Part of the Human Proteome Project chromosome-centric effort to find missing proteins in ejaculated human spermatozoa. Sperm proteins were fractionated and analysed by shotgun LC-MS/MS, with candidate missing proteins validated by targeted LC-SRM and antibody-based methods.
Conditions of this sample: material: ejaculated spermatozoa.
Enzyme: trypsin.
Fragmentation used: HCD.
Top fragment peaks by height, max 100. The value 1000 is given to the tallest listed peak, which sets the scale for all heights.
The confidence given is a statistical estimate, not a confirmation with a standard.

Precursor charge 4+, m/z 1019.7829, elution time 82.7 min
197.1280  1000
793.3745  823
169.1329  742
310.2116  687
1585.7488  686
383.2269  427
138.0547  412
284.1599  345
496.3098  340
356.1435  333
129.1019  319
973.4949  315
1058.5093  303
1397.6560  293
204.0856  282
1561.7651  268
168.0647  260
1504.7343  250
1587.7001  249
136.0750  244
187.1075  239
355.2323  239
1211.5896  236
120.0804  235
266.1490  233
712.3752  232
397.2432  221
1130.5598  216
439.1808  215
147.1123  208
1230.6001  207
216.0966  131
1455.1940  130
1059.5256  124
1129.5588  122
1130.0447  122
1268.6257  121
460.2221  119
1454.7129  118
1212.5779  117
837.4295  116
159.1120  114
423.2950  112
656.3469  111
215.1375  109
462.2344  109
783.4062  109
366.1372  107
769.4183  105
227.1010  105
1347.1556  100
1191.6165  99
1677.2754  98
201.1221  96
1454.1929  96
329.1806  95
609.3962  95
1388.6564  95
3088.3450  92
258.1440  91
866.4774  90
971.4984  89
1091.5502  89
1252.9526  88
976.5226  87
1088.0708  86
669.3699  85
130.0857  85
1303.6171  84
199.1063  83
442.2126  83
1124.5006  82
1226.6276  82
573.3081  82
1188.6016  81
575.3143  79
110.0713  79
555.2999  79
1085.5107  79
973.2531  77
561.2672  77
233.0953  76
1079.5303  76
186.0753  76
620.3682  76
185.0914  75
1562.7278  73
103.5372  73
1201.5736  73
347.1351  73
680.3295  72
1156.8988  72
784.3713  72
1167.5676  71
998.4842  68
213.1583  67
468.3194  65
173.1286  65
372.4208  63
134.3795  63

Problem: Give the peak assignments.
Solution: 147.1123 (y1 +K) | 462.2344 (y3 +WE) | 575.3143 (y4 +L) | 712.3752 (y5 +H) | 783.4062 (y6 +A) | 971.4984 (y8 +ST) | 1058.5093 (y9 +S) | 1129.5588 (y10 +A) | 1230.6001 (y11 +T) | 680.3295 (y12^2 +E) | 1585.7488 (y14 +PE) | 793.3745 (y14^2) | 1079.5303 (y19^2) | 1130.0447 (y20^2 +T) | 1211.5896 (y21^2 +Y) | 1347.1556 (y24^2 +SAL) | 1504.7343 (y27^2 +TIT) | 973.2531 (y35^4) | 187.1075 (b2 +VS) | 284.1599 (b3 +P) | 383.2269 (b4 +V) | 496.3098 (b5 +I) | 609.3962 (b6 +I) | 129.1019 (y1-H2O) | 130.0857 (y1-NH3) | 258.1440 (y2-H2O) | 1212.5779 (y11-H2O) | 784.3713 (y14-H2O^2) | 266.1490 (b3-H2O) | 159.1120 (a2) | 355.2323 (a4) | 468.3194 (a5) | 310.2116 (int PVI) | 329.1806 (int INT) | 347.1351 (int NTM) | 356.1435 (int PEE) | 397.2432 (int SPVI) | 423.2950 (int PVII) | 460.2221 (int INTM) | 110.0713 (imm(H)) | 136.0750 (imm(Y))

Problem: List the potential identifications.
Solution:
1) VSPVIINTMITITSALYTTKETIPEETASSTAHLWEK (firm)